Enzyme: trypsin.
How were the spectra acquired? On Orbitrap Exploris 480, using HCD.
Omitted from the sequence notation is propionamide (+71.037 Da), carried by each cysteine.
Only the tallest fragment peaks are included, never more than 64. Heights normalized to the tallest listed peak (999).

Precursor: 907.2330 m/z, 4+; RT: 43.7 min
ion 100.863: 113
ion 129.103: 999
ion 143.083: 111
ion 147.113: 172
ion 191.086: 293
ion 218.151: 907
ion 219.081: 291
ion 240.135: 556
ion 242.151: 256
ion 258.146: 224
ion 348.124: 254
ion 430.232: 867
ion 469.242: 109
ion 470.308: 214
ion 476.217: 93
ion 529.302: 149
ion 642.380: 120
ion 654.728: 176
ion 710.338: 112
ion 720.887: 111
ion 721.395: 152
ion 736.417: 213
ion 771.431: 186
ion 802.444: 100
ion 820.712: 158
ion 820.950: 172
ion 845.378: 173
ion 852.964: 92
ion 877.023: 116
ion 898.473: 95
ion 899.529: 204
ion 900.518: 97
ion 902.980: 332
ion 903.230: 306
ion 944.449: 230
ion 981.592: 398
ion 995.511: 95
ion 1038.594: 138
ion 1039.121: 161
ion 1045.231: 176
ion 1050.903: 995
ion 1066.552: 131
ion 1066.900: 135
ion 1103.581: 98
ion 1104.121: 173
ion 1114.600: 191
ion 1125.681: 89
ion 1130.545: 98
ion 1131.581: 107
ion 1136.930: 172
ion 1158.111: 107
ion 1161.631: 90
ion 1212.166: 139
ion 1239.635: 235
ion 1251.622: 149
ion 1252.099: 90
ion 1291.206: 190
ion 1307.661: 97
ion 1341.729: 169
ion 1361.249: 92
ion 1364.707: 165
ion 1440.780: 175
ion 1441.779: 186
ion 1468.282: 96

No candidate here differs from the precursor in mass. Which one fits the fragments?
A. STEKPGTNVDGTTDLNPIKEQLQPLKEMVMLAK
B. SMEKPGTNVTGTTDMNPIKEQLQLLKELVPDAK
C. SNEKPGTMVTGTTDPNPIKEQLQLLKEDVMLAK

B
A count of matched b and y ions gives 4 for A, 28 for B and 13 for C.

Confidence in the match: near certain
Annotation: 147.113 is y1, 218.151 is y2, 430.232 is y4, 529.302 is y5, 642.380 is y6, 771.431 is y7, 899.529 is y8, 1125.681 is y10, 981.592 is y17^2+, 654.728 is y17^3+, 1038.594 is y18^2+, 1104.121 is y19^2+, 736.417 is y19^3+, 1161.631 is y20^2+, 1212.166 is y21^2+, 1291.206 is y23^2+, 1341.729 is y24^2+, 1050.903 is y29^3+, 219.081 is b2, 348.124 is b3, 476.217 is b4, 845.378 is b8, 944.449 is b9, 710.338 is b14^2+, 1130.545 is b21^2+, 1307.661 is b24^2+, 995.511 is b27^3+, 1136.930 is b31^3+, 129.103 is y1-18, 191.086 is a2, 902.980 is p-17^4+, 240.135 is EK-18 internal, 242.151 is QL internal, 258.146 is EK internal, 469.242 is PGTNV internal, 903.230 is p-17^4+ isotope